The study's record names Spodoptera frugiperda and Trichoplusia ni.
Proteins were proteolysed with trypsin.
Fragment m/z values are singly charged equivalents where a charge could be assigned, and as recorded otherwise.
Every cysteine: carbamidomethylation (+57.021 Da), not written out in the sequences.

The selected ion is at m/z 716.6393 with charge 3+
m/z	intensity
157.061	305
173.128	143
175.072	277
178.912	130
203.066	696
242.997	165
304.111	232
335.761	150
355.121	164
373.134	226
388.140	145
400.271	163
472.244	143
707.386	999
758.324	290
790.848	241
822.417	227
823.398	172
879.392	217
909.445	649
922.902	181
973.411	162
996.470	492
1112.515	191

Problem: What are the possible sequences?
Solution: SDTSLEEEM[Oxidation]NSSDSGYRPK [0.99]

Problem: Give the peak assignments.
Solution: 175.072: a2 | 203.066: b2 | 304.111: b3 | 373.134: b4-H2O | 400.271: y3 | 707.386: y6 | 758.324: y13++ | 822.417: y7 | 879.392: y15++ | 909.445: y8 | 922.902: y16++ | 973.411: y17++ | 996.470: y9

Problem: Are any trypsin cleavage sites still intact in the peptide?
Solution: No missed sites.